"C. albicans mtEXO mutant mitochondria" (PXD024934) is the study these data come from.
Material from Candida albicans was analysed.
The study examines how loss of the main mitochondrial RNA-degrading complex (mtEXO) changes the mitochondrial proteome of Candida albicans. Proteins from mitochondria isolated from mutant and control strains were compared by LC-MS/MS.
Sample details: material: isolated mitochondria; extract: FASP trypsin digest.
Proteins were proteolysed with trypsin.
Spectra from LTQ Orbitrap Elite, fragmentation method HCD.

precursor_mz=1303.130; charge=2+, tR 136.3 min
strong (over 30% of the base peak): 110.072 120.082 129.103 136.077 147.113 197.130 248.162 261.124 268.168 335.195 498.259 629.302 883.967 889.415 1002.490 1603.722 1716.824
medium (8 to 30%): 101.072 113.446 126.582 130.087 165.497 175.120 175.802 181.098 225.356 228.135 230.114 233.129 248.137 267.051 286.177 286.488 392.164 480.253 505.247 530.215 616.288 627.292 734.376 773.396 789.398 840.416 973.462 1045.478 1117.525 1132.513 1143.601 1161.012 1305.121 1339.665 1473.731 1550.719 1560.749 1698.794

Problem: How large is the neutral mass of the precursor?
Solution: First m/z − 1.00728, then × 2: 2604.245 Da.

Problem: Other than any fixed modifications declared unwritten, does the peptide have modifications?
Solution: Yes, carbamidomethylation on C8.

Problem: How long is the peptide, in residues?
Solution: A total of 23 residues.

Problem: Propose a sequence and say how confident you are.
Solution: LTALFDSC[+57.0215]HSGSVLDLPYMYSTK
Conf.: firm, 99%

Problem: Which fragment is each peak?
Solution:
m/z 129.103: y1-H2O
m/z 889.415: y7
m/z 335.195: y3
m/z 498.259: y4
m/z 1002.490: y8
m/z 268.168: b3-H2O
m/z 120.082: F immonium
m/z 136.077: Y immonium
m/z 110.072: H immonium
m/z 261.124: PY internal
m/z 147.113: y1
m/z 1716.824: b16
m/z 197.130: b2-H2O
m/z 629.302: y5
m/z 248.162: y2
m/z 233.129: PY-CO internal
m/z 1473.731: y13
m/z 1560.749: y14
m/z 1117.525: y9
m/z 286.177: b3
m/z 1045.478: b9
m/z 1132.513: b10
m/z 130.087: y1-NH3
m/z 392.164: PYM internal
m/z 840.416: y15-H2O^2+
m/z 480.253: y4-H2O
m/z 505.247: LPYM internal